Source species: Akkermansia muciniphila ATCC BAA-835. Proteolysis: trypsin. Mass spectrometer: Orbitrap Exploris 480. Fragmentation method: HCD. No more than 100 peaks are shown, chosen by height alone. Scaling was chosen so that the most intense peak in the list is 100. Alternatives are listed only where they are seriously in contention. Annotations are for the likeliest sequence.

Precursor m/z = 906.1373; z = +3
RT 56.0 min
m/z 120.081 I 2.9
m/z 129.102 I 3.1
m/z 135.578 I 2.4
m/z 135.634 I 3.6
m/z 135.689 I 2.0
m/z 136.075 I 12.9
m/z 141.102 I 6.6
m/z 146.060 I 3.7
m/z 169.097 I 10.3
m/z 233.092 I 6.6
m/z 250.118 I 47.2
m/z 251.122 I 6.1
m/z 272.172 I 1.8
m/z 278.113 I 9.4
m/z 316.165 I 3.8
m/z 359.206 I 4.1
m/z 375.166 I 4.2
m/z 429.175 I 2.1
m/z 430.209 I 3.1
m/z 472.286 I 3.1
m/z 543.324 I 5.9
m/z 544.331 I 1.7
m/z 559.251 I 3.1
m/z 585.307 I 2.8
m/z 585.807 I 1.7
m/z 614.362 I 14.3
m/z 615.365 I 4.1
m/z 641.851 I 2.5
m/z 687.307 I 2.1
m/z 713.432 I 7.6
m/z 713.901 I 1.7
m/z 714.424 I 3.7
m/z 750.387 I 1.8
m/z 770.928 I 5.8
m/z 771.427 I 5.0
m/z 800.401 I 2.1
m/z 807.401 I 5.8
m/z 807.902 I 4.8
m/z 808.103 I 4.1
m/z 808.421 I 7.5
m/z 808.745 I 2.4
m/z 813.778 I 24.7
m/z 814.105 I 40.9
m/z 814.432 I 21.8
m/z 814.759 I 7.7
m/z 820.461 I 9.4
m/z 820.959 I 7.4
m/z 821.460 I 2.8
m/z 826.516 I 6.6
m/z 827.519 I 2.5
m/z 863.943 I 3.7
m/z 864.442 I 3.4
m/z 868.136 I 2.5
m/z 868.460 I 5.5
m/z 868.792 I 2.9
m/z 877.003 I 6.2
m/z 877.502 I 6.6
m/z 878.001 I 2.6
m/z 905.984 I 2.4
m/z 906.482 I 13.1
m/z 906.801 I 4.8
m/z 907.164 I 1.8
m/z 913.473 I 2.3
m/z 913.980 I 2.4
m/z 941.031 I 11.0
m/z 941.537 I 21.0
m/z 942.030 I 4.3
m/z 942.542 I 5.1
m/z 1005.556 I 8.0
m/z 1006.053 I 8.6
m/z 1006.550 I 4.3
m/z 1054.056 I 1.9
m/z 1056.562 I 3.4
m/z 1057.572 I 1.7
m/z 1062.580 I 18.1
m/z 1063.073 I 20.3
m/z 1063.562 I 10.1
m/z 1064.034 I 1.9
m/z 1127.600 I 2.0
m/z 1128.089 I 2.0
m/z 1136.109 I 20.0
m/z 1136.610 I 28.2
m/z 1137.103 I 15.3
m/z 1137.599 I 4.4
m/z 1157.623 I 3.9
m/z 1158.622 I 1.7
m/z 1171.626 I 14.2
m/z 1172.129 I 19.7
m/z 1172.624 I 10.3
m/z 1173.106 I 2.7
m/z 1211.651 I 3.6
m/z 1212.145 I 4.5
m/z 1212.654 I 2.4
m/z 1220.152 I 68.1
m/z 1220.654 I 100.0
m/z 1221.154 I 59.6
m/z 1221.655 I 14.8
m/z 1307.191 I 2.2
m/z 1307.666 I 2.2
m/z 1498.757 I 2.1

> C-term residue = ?
Arginine [R].

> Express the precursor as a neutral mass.
Evaluating 3 × (m/z − 1.00728) gives 2715.390 Da.

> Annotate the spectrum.
  272.172 y2+
  359.206 y3+
  472.286 y4+
  543.324 y5+
  614.362 y6+
  713.432 y7+
  826.516 y8+
  941.537 y9+
  1056.562 y10+
  1157.623 y11+
  713.901 y13++
  770.928 y14++
  820.461 y15++
  877.003 y16++
  941.031 y17++
  1005.556 y18++
  1062.580 y19++
  1136.109 y20++
  1171.626 y21++
  1220.152 y22++
  278.113 b2+
  375.166 b3+
  1054.056 y19-NH3++
  1127.600 y20-NH3++
  1211.651 y22-NH3++
  429.175 b4-NH3+
  250.118 a2+
  141.102 internal PA-CO
  169.097 internal PA
  316.165 internal PAF
  430.209 internal PAFN
  559.251 internal PAFNE
  687.307 internal PAFNEQ
  120.081 imm F
  136.075 imm Y
  251.122 a2+ 13C
  544.331 y5+ 13C
  615.365 y6+ 13C
  771.427 y14++ 13C
  820.959 y15++ 13C
  821.460 y15++ 13C2
  827.519 y8+ 13C
  877.502 y16++ 13C
  878.001 y16++ 13C2
  942.542 y9+ 13C
  1006.053 y18++ 13C
  1006.550 y18++ 13C2
  1057.572 y10+ 13C
  1063.073 y19++ 13C
  1136.610 y20++ 13C
  1137.103 y20++ 13C2
  1137.599 y20++ 13C3
  1158.622 y11+ 13C
  1172.129 y21++ 13C
  1172.624 y21++ 13C2
  1212.145 y22-NH3++ 13C
  1212.654 y22-NH3++ 13C2
  1220.654 y22++ 13C
  1221.154 y22++ 13C2
  1221.655 y22++ 13C3

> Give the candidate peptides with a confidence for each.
{"NYPAFNEQIVNRITDDLVAAISPR": "near certain, 99%"}